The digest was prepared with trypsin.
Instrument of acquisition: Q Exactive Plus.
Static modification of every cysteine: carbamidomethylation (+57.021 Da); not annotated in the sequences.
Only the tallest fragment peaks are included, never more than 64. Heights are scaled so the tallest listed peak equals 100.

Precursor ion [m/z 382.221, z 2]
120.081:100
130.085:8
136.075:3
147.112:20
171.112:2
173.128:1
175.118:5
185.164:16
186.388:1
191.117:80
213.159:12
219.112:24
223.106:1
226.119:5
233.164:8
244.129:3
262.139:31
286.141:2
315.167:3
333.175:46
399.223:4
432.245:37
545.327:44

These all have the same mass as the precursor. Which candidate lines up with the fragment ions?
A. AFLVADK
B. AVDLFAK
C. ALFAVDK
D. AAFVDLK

Answer: A
b and y ions matched in the spectrum: 6 for A, 4 for B, 3 for C and 1 for D.

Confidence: 99%
Ions assigned: 147.11 [y1 +K], 262.14 [y2 +D], 333.18 [y3 +A], 432.25 [y4 +V], 545.33 [y5 +L], 219.11 [b2 +AF], 130.09 [y1-NH3], 244.13 [y2-H2O], 315.17 [y3-H2O], 191.12 [a2], 171.11 [internal VA], 185.16 [internal LV-CO], 213.16 [internal LV], 286.14 [internal VAD], 399.22 [internal LVAD], 120.08 [immonium F]